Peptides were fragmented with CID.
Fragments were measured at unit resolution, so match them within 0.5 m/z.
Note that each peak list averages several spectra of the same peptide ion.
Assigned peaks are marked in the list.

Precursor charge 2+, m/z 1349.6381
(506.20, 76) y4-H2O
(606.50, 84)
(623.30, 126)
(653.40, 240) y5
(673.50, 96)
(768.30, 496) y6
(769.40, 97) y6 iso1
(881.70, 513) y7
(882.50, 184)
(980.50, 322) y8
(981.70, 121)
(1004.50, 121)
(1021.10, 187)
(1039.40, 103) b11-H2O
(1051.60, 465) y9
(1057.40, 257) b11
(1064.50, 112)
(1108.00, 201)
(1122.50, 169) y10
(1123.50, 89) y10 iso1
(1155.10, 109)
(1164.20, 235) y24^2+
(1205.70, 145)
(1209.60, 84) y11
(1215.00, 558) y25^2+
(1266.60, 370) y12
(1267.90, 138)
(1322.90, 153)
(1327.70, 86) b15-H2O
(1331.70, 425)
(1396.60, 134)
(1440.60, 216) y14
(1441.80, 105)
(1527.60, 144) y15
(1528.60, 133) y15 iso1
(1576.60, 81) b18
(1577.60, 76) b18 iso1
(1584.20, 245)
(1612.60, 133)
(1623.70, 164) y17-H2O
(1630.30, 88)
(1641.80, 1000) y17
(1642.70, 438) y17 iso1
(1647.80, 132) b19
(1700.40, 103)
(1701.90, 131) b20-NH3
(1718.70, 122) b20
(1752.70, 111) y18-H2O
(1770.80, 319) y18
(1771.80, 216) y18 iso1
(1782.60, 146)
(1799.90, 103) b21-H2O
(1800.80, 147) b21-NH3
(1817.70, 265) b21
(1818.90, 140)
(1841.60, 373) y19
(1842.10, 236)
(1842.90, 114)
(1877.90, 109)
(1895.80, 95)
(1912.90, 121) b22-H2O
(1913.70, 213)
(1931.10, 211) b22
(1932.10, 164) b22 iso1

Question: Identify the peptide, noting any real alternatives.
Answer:
1. NGVTLSSPTAEGGSSSGSAAVIDEETFK | 99%

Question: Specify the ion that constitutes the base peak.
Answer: m/z: 1641.80 | Ion: y17 | Description: the last 17 residues (GGSSSGSAAVIDEETFK), charge 1+

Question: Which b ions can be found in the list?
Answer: b11, b18, b19, b20, b21 and b22.